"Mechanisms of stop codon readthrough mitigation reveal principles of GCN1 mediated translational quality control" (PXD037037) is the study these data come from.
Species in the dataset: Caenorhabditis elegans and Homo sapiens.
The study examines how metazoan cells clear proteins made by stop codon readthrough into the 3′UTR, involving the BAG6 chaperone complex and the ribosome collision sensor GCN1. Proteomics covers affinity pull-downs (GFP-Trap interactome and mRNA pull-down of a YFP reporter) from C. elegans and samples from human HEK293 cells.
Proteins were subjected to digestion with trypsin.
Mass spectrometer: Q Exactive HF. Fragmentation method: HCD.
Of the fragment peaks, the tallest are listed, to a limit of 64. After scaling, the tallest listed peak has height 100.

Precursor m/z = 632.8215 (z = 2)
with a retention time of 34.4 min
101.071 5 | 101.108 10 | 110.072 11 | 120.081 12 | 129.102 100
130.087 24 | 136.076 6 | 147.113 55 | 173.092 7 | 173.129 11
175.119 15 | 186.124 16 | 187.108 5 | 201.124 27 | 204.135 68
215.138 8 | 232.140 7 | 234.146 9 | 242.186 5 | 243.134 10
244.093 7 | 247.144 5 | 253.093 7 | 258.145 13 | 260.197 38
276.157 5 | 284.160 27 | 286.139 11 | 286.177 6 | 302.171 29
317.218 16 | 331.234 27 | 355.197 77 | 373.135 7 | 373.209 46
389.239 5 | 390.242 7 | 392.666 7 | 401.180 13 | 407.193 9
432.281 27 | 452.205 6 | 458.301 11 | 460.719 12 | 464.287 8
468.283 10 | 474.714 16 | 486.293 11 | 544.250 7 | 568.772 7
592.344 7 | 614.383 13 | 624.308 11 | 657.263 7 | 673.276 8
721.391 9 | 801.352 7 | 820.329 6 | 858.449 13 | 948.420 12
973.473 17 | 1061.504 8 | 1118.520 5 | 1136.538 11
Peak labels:
y(1)+: 147.113
y(2)+: 204.135
y(3)+: 317.218
y(4)+: 464.287
y(5)+: 592.344
y(6)+: 721.391
y(7)+: 858.449
y(8)+: 973.473
y(9)+: 1136.538
y(9)++: 568.772
b(3)+: 407.193
b(4)+: 544.250
b(6)+: 801.352
b(6)++: 401.180
b(7)+: 948.420
b(7)++: 474.714
b(8)+: 1061.504
b(9)+: 1118.520
y(1)-H2O+: 129.102
y(1)-NH3+: 130.087
y(2)-H2O+: 186.124
y(2)-NH3+: 187.108
b(6)-NH3++: 392.666
a(1)+: 101.108
parent-NH3++: 624.308
Imm-Q: 101.071
Imm-H: 110.072
Imm-F: 120.081
Imm-Y: 136.076
Hits:
#1 KYDHEQFLGK - firm
Formula: C58H85N15O17; Theoretical neutral mass: 1263.6248 Da; From protein: Reticulocalbin-3 (calu-1, G5EBH7); Stretches of unproven order: none